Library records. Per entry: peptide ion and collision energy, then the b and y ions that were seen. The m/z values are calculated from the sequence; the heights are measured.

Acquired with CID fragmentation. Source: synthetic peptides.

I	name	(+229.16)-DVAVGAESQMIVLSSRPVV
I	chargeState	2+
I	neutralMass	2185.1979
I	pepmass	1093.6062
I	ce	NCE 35
#MZ,norm. int.,label
314.2074,1,y3
345.1971,36,b1
444.2656,40,b2
470.3085,3,y4
515.3027,70,b3
557.3406,8,y5
614.3711,55,b4
644.3726,25,y6
658.3738,2,y12++
671.3926,32,b5
742.4297,30,b6
757.4567,38,y7
758.4136,10,y14++
836.4586,1,y16++
856.5251,39,y8
871.4723,45,b7
871.9771,14,y17++
921.5113,3,y18++
937.0062,63,b16++
958.5043,16,b8
969.6091,20,y9
985.5325,5,b17++
1035.0668,45,b18++
1100.6497,12,y10
1217.6034,30,b10
1228.7083,13,y11
1315.7402,55,y12
1330.6874,37,b11
1429.7559,35,b12
1444.7828,30,y13
1515.8199,19,y14
1542.8398,21,b13
1572.8414,100,y15
1629.8719,5,b14
1671.9098,36,y16
1716.9039,1,b15
1742.9469,30,y17
1842.0154,19,y18
1873.0050,1,b16

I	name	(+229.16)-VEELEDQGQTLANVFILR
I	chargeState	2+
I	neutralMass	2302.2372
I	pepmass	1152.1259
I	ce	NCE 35
#MZ,norm. int.,label
329.2386,3,b1
401.2871,2,y3
458.2812,15,b2
548.3555,10,y4
587.3238,27,b3
647.4239,5,y5
700.4079,17,b4
761.4669,11,y6
829.4504,26,b5
832.5040,18,y7
858.9676,1,y15++
944.4774,100,b6
945.5880,35,y8
1046.6357,15,y9
1072.5360,19,b7
1129.5575,12,b8
1174.6942,5,y10
1231.7157,26,y11
1257.6160,13,b9
1358.6637,6,b10
1359.7743,76,y12
1471.7478,9,b11
1474.8013,27,y13
1542.7849,10,b12
1603.8439,16,y14
1656.8278,6,b13
1716.9279,14,y15
1755.8962,8,b14
1845.9705,9,y16
1902.9646,4,b15
1975.0131,11,y17

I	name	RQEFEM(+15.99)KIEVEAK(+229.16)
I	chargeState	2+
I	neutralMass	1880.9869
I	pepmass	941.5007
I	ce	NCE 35
#MZ,norm. int.,label
376.2757,95,y1
414.2096,3,b3
447.3128,7,y2
459.2789,2,y6++
539.7711,6,b8++
561.2780,100,b4
576.3555,4,y3
596.8441,3,y8++
604.2924,7,b9++
653.8267,9,b10++
661.3654,3,y9++
675.4238,11,y4
690.3206,10,b5
734.8996,12,y10++
799.4209,13,y11++
804.4664,11,y5
837.3560,8,b6
863.4502,34,y12++
917.5505,57,y6
965.4509,7,b7
1045.6455,13,y7
1078.5350,2,b8
1192.6809,14,y8
1207.5776,18,b9
1306.6460,8,b10
1321.7235,26,y9
1435.6886,4,b11
1468.7919,3,y10
1506.7257,17,b12
1725.8931,12,y12

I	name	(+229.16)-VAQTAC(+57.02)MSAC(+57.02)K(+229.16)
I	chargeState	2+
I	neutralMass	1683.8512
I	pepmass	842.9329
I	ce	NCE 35
#MZ,norm. int.,label
329.2386,43,b1
376.2757,30,y1
400.2757,34,b2
493.2270,2,y6++
528.3343,52,b3
536.3064,36,y2
607.3435,33,y3
629.3820,43,b4
678.8172,4,y10++
694.3755,51,y4
700.4191,42,b5
825.4160,47,y5
860.4498,21,b6
985.4467,61,y6
991.4902,23,b7
1056.4838,57,y7
1078.5222,33,b8
1149.5593,12,b9
1157.5315,65,y8
1285.5901,43,y9
1309.5901,22,b10
1356.6272,100,y10

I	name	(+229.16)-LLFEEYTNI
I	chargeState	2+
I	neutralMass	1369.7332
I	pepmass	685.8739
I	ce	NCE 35
#MZ,norm. int.,label
246.1448,20,y2
343.2543,8,b1
347.1925,20,y3
456.3383,14,b2
510.2558,18,y4
603.4067,24,b3
639.2985,14,y5
732.4493,29,b4
768.3410,8,y6
861.4919,100,b5
915.4094,4,y7
1024.5553,96,b6
1028.4935,4,y8
1125.6029,86,b7
1239.6459,18,b8

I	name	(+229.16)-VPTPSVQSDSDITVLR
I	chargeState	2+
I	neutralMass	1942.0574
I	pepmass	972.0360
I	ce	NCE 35
#MZ,norm. int.,label
329.2386,31,b1
488.3191,3,y4
527.3391,9,b3
601.4032,33,y5
708.8701,22,y13++
711.4238,3,b5
716.4301,2,y6
759.3939,2,y14++
803.4622,34,y7
807.9203,11,y15++
810.4922,5,b6
918.4891,5,y8
938.5508,4,b7
1005.5211,11,y9
1025.5829,1,b8
1133.5797,10,y10
1140.6099,22,b9
1232.6481,4,y11
1319.6802,3,y12
1342.6688,21,b11
1416.7329,19,y13
1455.7528,1,b12
1517.7805,2,y14
1556.8005,1,b13
1614.8334,100,y15
1655.8689,1,b14
1768.9530,3,b15